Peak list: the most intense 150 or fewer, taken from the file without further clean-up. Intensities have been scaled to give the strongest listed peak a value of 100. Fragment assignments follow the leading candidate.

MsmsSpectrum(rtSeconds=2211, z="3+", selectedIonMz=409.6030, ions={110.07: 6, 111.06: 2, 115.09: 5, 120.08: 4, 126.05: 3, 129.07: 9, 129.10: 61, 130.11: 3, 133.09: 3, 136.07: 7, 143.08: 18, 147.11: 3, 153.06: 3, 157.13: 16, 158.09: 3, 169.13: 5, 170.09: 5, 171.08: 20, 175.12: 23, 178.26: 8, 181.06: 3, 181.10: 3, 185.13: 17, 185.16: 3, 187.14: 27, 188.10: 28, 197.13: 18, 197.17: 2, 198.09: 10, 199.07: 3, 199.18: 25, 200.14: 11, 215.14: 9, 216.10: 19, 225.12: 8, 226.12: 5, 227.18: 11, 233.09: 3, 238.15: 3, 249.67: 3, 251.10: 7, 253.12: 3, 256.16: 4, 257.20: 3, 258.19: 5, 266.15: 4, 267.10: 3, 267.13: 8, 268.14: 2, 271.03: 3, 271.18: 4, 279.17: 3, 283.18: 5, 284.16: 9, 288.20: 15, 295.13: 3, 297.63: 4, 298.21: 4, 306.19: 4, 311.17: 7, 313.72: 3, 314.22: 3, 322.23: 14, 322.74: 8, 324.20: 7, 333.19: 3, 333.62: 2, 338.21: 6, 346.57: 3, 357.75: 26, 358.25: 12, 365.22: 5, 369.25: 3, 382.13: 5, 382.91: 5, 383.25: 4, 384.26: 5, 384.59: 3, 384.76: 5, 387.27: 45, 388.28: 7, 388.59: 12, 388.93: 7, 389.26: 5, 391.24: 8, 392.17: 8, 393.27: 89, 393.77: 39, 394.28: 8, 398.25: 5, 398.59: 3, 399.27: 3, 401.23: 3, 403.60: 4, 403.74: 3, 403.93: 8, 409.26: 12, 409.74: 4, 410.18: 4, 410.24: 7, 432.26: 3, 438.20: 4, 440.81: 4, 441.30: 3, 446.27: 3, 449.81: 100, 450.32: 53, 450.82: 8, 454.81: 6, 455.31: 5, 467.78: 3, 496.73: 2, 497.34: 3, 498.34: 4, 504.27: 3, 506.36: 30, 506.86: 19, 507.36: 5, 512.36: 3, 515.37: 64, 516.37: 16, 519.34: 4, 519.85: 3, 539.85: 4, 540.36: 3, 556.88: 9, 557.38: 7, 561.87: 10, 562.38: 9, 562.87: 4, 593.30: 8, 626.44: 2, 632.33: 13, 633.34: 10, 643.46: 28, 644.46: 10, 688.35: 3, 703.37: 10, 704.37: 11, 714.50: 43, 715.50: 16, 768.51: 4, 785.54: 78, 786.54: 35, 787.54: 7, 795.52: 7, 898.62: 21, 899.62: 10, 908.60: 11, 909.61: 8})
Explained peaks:
175.12	y1
288.20	y2
387.27	y3
515.37	y4
258.19	y4²⁺
643.46	y5
322.23	y5²⁺
714.50	y6
357.75	y6²⁺
785.54	y7
393.27	y7²⁺
898.62	y8
449.81	y8²⁺
506.36	y9²⁺
556.88	y10²⁺
216.10	b2
158.09	y1-NH3
271.18	y2-NH3
498.34	y4-NH3
249.67	y4-NH3²⁺
313.72	y5-NH3²⁺
768.51	y7-NH3
384.76	y7-NH3²⁺
441.30	y8-NH3²⁺
198.09	b2-H2O
199.07	b2-NH3
311.17	b3-H2O
188.10	a2
403.60	precursor-H2O³⁺
403.93	precursor-NH3³⁺
115.09	int(AA-CO)
143.08	int(AA)
157.13	int(IA-CO)
185.13	int(IA)
187.14	int(TI-CO)
197.13	int(TI-H2O)
199.18	int(II-CO)
200.14	int(AK)
215.14	int(TI)
227.18	int(II)
256.16	int(IAA)
257.20	int(KK)
298.21	int(IIA)
369.25	int(IIAA)
322.74	y5²⁺ 13C
358.25	y6²⁺ 13C
388.28	y3 13C
393.77	y7²⁺ 13C
394.28	y7²⁺ 13C2
450.32	y8²⁺ 13C
450.82	y8²⁺ 13C2
506.86	y9²⁺ 13C
507.36	y9²⁺ 13C2
516.37	y4 13C
557.38	y10²⁺ 13C
644.46	y5 13C
715.50	y6 13C
786.54	y7 13C
787.54	y7 13C2
899.62	y8 13C
Plausible peptides:
#1 NTIIAAKKVLR	99%
Molecular formula: C55H103N17O14; Monoisotopic mass: 1225.7870 Da; Error: +0.1 ppm; Matched intensity: 68%; Backbone bonds with an ion: 10 of 10; Protein match: Bifunctional methylenetetrahydrofolate dehydrogenase/cyclohydrolase, mitochondrial (MTHFD2, P13995); Species: Homo sapiens

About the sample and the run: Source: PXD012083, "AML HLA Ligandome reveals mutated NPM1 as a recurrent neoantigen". Source organism: Homo sapiens. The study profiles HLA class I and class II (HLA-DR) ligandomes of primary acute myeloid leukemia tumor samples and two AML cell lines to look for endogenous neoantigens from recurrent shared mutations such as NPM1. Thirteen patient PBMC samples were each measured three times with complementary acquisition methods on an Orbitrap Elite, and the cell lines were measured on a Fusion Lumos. Conditions of this sample: clinical group: acute myeloid leukemia; extract: HLA-bound peptides (immunoprecipitation). Protease treatment was omitted before the peptides were measured. Acquired with HCD fragmentation.